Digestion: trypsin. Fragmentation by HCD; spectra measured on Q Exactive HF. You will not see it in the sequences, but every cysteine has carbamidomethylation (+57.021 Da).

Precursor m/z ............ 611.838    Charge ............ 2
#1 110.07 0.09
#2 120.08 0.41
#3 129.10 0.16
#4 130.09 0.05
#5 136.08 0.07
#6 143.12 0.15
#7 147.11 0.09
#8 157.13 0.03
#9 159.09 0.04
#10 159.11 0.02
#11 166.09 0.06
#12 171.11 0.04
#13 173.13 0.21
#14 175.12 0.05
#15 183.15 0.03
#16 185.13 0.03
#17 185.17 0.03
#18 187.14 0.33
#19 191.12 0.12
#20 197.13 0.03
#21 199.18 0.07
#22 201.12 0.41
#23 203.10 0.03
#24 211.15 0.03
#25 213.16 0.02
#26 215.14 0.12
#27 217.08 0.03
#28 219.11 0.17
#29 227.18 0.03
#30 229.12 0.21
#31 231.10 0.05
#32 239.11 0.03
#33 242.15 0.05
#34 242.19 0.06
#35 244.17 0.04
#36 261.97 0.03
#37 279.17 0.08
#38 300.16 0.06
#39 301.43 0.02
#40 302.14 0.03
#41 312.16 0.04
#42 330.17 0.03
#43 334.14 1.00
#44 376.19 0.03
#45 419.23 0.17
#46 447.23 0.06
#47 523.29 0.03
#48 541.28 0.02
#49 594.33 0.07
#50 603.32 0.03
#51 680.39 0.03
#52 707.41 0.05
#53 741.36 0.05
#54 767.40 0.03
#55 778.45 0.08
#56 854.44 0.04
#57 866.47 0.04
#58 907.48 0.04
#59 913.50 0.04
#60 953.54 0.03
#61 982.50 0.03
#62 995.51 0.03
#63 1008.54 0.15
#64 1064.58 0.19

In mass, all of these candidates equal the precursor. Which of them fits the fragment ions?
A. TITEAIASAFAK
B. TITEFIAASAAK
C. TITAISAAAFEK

Candidate A. Ion matches (b and y): 8 for A, 5 for B and 4 for C.

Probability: 99%
Peak labels:
mz,ion
147.11,y1
523.29,y5
594.33,y6
707.41,y7
778.45,y8
907.48,y9
1008.54,y10
215.14,b2
129.10,y1-H2O
130.09,y1-NH3
201.12,y2-NH3
419.23,y4-NH3
197.13,b2-H2O
187.14,a2
603.32,precursor-NH3++
302.14,internal TEA
120.08,Imm-F